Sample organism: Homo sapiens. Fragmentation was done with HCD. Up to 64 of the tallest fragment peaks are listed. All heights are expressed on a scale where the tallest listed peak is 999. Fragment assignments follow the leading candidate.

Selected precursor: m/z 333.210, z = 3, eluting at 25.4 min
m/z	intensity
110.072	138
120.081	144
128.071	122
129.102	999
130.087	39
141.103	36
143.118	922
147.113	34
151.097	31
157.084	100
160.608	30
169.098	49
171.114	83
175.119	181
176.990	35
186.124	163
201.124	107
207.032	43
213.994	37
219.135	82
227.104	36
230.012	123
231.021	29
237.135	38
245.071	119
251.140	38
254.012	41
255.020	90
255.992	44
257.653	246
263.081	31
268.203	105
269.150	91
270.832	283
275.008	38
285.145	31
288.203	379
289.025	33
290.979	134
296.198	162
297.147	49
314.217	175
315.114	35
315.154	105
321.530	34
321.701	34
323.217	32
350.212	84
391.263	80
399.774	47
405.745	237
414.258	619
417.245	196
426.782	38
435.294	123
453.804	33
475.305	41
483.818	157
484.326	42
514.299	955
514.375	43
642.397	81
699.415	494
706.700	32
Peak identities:
175.119 → y1
288.203 → y2
417.245 → y3
514.299 → y4
257.653 → y4(2+)
642.397 → y5
321.701 → y5(2+)
699.415 → y6
350.212 → y6(2+)
414.258 → y7(2+)
171.114 → b1
484.326 → b4
405.745 → y7-NH3(2+)
141.103 → b2-H2O(2+)
143.118 → a1
186.124 → internal KG
227.104 → internal PE
314.217 → internal KGK
Hits:
* [+42.0106]-KKGKPELR	98%
Theoretical neutral mass: 996.6080 Da; Cleavages seen: 7 of 7; Observed mass: 996.608 Da; Stretches of unproven order: none